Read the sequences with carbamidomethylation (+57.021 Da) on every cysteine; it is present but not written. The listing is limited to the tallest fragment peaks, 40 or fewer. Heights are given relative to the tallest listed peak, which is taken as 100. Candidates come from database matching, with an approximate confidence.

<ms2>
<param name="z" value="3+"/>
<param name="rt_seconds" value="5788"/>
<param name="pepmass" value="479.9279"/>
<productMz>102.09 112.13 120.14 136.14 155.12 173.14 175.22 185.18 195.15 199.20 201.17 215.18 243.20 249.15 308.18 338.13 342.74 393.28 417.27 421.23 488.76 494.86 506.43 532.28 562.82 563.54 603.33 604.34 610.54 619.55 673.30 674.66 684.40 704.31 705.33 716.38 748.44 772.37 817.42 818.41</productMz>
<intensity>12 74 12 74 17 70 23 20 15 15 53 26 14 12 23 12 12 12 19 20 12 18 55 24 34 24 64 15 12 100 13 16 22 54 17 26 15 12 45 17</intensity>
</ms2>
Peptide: AELLGHLTGELER - high, 99%
Chemical formula: C62H104N18O21
Monoisotopic mass: 1436.7623 Da
Explained intensity: 52%
Cleavages seen: 8 of 12
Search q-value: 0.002
Observed mass: 1436.762 Da
Stretches of unproven order: A1-E2, G5-H6, G9-E10, L11-E12
What each peak is:
173.14: a2
175.22: y1
201.17: b2
338.13: y9(3+)
417.27: y3
506.43: y9(2+)
562.82: y10(2+)
603.33: y5
604.34: y5 isotope
610.54: y11-H2O(2+)
619.55: y11(2+)
704.31: y6
705.33: y6 isotope
817.42: y7
818.41: y7 isotope

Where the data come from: Enzyme: trypsin. Ions fragmented via HCD. The fragment scans are low resolution (about ±0.5 m/z).